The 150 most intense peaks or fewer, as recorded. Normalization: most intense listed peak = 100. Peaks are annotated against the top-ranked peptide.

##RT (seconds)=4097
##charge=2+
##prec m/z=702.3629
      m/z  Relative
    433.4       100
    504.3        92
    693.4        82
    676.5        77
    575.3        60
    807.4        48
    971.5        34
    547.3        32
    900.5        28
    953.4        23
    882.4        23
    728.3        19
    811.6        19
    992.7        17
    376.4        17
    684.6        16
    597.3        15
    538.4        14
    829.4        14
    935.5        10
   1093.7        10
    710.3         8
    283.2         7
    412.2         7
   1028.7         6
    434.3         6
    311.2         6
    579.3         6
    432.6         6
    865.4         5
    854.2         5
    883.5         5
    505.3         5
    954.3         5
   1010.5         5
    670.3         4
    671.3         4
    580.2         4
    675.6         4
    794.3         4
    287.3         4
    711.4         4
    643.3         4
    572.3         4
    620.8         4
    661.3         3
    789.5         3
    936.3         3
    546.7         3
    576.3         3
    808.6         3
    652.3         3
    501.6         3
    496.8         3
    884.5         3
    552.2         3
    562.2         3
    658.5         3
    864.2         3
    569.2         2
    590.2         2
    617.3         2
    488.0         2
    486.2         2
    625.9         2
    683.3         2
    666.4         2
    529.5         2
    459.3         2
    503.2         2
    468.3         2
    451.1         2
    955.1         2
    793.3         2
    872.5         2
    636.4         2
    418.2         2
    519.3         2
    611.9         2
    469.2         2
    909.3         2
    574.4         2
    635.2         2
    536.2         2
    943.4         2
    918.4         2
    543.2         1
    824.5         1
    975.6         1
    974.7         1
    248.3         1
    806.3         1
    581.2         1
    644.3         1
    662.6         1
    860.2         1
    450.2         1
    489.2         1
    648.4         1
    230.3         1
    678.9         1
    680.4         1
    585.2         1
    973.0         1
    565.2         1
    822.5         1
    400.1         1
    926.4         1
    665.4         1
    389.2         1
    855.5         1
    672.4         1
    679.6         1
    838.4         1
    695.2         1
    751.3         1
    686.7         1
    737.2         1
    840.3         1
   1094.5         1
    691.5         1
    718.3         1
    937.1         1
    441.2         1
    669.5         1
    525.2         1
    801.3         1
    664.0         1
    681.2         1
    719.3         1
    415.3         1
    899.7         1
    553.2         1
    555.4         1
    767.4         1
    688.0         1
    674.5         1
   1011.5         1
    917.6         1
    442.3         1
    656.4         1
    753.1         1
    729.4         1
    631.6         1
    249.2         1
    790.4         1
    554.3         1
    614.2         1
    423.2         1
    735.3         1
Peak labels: 376.4 is y1 +K[+229.1629], 433.4 is y2 +G, 504.3 is y3 +A, 575.3 is y4 +A, 676.5 is y5 +T, 807.4 is y6 +M, 935.5 is y7 +Q, 992.7 is y8 +G, 496.8 is y8++, 1093.7 is y9 +T, 547.3 is y9++, 311.2 is b2 +YF, 412.2 is b3 +T, 597.3 is b5 +GQ, 728.3 is b6 +M, 829.4 is b7 +T, 900.5 is b8 +A, 971.5 is b9 +A, 658.5 is y5-H2O, 789.5 is y6-H2O, 538.4 is y9-H2O++, 579.3 is b5-H2O, 710.3 is b6-H2O, 882.4 is b8-H2O, 953.4 is b9-H2O, 1010.5 is b10-H2O, 283.2 is a2, 693.4 is parent-H2O++, 434.3 is y2 isotope, 505.3 is y3 isotope, 576.3 is y4 isotope, 729.4 is b6 isotope, 790.4 is y6-H2O isotope, 808.6 is y6 isotope, 936.3 is y7 isotope, 954.3 is b9-H2O isotope, 1011.5 is b10-H2O isotope, 1094.5 is y9 isotope
Matches:
#1 YFTGQMTAAGK[+229.1629] | very strong, 99%
PTMs: a TMT 6/10/11-plex tag on K11 | Chemical formula: C60[13C]4H99N14[15N]O18S | Theoretical neutral mass: 1402.7118 Da | Error: -0.4 ppm | Bonds covered: 9 of 10 | From protein: NAD(P) transhydrogenase, mitochondrial (PAPYR_8461, B0F474) | Protein's organism: Paratrimastix pyriformis | Observed mass: 1402.711 Da

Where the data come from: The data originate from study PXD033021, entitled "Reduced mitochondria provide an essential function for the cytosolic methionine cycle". Sampled organism(s): Paratrimastix pyriformis. Recorded for this sample: material: cells; tmt channels: differential centrifugation subcellular fractions (LOPIT). The digestion used trypsin. Measured on Orbitrap Fusion (CID). Low-resolution MS/MS; allow 0.5 m/z on fragment masses.